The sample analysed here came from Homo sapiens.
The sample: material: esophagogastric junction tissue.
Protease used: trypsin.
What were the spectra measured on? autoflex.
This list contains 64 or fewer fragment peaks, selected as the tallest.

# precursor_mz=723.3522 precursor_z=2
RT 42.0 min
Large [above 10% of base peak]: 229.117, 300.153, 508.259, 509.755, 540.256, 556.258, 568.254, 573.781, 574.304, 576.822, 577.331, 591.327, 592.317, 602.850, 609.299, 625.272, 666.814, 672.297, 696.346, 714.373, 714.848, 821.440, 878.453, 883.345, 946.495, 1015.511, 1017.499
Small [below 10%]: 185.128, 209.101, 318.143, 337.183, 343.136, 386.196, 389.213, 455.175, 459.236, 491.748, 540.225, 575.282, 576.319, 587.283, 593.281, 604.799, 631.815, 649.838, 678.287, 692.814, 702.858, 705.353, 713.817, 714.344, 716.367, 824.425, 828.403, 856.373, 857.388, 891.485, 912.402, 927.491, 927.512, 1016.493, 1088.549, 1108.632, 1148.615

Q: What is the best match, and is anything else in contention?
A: {"IDAMHGVMGPYVR": "99%"}

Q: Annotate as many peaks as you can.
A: 229.12 is b2, 300.15 is b3, 318.14 is internal GPY, 508.26 is y9 2+, 540.26 is a5, 568.25 is b5, 573.78 is y10 2+, 574.30 is y5-NH3, 591.33 is y5, 609.30 is y11 2+, 625.27 is b6, 666.81 is y12 2+, 714.34 is parent-H2O 2+, 714.85 is parent-NH3 2+, 821.44 is y7, 878.45 is y8, 912.40 is b9, 1015.51 is y9